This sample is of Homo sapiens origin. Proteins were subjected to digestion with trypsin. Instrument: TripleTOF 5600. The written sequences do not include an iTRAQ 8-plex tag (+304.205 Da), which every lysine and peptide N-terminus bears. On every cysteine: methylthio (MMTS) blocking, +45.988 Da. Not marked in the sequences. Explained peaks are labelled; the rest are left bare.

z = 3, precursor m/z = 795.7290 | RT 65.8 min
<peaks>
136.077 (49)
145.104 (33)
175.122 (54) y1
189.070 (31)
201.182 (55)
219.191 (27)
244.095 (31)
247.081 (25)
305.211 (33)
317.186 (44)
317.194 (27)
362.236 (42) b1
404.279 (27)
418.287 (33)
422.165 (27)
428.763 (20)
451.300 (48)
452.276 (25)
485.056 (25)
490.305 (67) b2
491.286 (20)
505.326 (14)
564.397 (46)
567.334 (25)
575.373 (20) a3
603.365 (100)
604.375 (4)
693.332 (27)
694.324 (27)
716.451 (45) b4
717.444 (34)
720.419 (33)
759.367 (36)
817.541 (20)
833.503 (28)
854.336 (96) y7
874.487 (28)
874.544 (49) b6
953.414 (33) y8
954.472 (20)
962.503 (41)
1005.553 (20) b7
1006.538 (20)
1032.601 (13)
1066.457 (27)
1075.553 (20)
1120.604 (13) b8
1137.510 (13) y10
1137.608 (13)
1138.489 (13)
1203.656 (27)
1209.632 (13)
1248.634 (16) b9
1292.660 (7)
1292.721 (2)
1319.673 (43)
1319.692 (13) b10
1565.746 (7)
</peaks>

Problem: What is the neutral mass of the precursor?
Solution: The m/z less the proton mass (1.00728), all multiplied by 3, is 2384.165 Da.

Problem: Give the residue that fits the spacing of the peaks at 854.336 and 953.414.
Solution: The gap equals 99.078 and corresponds to valine (V), which has a residue mass of 99.068.

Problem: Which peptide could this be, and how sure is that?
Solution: GQLITGMDQALVGMCVNER, near certain

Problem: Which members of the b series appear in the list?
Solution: b1, b2, b4, b6, b7, b8, b9 and b10.

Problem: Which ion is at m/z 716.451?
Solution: m/z 716.451 represents b4, namely the first 4 residues (GQLI), charge 1+.

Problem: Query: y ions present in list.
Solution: y1, y7, y8 and y10.